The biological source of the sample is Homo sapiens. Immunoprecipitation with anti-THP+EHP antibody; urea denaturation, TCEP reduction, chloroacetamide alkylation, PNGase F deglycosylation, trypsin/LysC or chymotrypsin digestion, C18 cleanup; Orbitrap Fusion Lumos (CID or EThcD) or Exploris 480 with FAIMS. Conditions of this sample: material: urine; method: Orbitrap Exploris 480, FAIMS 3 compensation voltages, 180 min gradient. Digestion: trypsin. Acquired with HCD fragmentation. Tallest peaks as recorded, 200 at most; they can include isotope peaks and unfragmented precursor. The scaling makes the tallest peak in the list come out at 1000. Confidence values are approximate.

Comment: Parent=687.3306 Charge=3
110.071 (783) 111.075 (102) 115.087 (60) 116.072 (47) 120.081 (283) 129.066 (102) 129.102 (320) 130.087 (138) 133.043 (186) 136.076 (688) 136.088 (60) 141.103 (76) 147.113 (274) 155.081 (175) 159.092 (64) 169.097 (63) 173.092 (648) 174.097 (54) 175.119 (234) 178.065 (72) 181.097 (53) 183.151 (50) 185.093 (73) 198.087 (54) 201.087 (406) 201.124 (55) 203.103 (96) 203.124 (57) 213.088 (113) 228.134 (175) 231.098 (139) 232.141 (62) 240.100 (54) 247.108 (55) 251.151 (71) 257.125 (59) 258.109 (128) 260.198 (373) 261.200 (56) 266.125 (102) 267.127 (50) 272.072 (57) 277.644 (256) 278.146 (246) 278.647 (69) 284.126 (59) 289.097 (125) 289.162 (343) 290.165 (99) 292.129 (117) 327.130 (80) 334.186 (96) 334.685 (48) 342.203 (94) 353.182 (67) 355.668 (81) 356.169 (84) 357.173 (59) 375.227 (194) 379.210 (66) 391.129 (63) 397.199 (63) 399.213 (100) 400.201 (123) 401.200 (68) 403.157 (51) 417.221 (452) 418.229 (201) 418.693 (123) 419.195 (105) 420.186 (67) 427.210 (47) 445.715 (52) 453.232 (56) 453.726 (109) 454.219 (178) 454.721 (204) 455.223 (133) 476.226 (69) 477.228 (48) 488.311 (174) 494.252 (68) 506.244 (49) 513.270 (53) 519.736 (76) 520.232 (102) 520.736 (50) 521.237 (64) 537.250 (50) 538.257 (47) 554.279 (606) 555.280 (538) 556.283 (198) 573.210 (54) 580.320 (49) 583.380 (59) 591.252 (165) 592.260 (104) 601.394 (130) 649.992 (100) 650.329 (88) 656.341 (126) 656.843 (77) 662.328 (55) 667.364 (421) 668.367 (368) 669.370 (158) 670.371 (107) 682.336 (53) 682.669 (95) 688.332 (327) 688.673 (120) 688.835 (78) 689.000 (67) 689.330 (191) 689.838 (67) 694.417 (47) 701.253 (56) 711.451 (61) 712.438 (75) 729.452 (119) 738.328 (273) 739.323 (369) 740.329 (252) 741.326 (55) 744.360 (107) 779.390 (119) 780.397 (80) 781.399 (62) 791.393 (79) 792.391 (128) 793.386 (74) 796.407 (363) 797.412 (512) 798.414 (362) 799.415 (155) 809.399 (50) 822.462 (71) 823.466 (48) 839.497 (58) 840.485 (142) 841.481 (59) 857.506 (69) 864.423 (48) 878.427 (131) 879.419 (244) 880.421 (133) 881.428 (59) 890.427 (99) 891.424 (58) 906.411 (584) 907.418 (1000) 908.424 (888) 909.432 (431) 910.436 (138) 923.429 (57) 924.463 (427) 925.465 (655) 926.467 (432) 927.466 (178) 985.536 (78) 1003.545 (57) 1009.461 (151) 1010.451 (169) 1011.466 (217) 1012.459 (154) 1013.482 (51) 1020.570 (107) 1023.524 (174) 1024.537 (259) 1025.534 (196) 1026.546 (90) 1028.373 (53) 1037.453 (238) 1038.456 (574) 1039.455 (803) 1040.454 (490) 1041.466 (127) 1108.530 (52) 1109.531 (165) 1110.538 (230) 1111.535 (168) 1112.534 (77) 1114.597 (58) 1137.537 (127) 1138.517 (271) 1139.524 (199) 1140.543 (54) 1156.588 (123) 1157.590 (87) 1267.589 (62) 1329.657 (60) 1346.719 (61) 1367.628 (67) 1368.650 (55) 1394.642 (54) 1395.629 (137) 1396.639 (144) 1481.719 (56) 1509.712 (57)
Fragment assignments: [(175.119, "y1+ +R"), (232.141, "y2+ +G"), (289.162, "y3+ +G"), (417.221, "y4+ +Q"), (554.279, "y5+ +H"), (277.644, "y5++"), (667.364, "y6+ +L"), (334.186, "y6++"), (796.407, "y7+ +E"), (924.463, "y8+ +Q"), (476.226, "b4+"), (591.252, "b5+ +D"), (738.328, "b6+ +F"), (906.411, "b8+ +PA"), (1037.453, "b9+ +M"), (399.213, "y4-H2O+"), (537.250, "y5-NH3+"), (454.219, "y8-NH3++"), (292.129, "a3+"), (1009.461, "a9+"), (379.210, "int(LHQ)"), (110.071, "imm(H)"), (120.081, "imm(F)"), (111.075, "imm(H) isotope"), (290.165, "y3+ isotope"), (334.685, "y6++ isotope"), (454.721, "y8-NH3++ isotope"), (455.223, "y8-NH3++ 2nd isotope"), (592.260, "b5+ isotope"), (668.367, "y6+ isotope"), (669.370, "y6+ 2nd isotope"), (670.371, "y6+ 3rd isotope")]
Putative peptide: DGFRDFPAMVQELHQGGR
P(correct): 99%
Modified residues: none
Elemental formula: C89H134N28O27S
Calculated mass: 2058.9694 Da
Mass error: +0.3 ppm
Intensity explained: 24%
Cleavages seen: 13 of 17
Source protein: Lysosomal alpha-glucosidase (GAA, P10253)
Position in protein: 419-436
Protein's organism: Homo sapiens
Observed mass: 2058.970 Da
Residues whose order the peaks leave open: D1-R4, P7-A8